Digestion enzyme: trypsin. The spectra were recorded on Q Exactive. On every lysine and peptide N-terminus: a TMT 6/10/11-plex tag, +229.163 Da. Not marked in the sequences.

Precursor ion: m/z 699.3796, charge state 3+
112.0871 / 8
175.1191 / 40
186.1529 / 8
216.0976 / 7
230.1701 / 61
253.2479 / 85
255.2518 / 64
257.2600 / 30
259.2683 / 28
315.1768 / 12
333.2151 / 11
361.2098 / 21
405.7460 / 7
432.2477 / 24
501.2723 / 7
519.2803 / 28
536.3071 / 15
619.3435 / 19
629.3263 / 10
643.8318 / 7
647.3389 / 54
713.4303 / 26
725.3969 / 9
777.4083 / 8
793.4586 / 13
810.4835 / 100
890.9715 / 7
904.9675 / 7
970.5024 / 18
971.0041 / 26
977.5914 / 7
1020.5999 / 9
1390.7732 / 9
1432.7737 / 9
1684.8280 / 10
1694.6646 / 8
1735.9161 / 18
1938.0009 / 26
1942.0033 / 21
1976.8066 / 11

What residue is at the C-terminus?
Arginine (R)

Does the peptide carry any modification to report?
None.

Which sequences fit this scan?
MASQPSNNARPPTVQIR
Assignment confidence: near certain, 99%

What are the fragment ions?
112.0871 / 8 [imm. R-NH3]
175.1191 / 40 [y1]
186.1529 / 8 [unassigned]
216.0976 / 7 [internal-SQ]
230.1701 / 61 [whole tag]
253.2479 / 85 [unassigned]
255.2518 / 64 [unassigned]
257.2600 / 30 [unassigned]
259.2683 / 28 [unassigned]
315.1768 / 12 [unassigned]
333.2151 / 11 [a1]
361.2098 / 21 [b1]
405.7460 / 7 [y7++]
432.2477 / 24 [b2]
501.2723 / 7 [b3-H2O]
519.2803 / 28 [b3]
536.3071 / 15 [unassigned]
619.3435 / 19 [a4]
629.3263 / 10 [b4-H2O]
643.8318 / 7 [b10++]
647.3389 / 54 [b4]
713.4303 / 26 [y6]
725.3969 / 9 [y13++]
777.4083 / 8 [unassigned]
793.4586 / 13 [y7-NH3]
810.4835 / 100 [y7]
890.9715 / 7 [unassigned]
904.9675 / 7 [b15++]
970.5024 / 18 [unassigned]
971.0041 / 26 [unassigned]
977.5914 / 7 [unassigned]
1020.5999 / 9 [y9-NH3]
1390.7732 / 9 [unassigned]
1432.7737 / 9 [y13-NH3]
1684.8280 / 10 [unassigned]
1694.6646 / 8 [unassigned]
1735.9161 / 18 [y16]
1938.0009 / 26 [unassigned]
1942.0033 / 21 [unassigned]
1976.8066 / 11 [unassigned]

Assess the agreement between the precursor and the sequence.
From the calculated m/z, 699.3793, an error of +0.5 ppm follows.

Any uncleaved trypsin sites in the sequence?
Missed cleavages: none.

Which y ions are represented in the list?
y1, y6, y7, y13 and y16.

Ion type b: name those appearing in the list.
b1, b2, b3, b4, b10 and b15.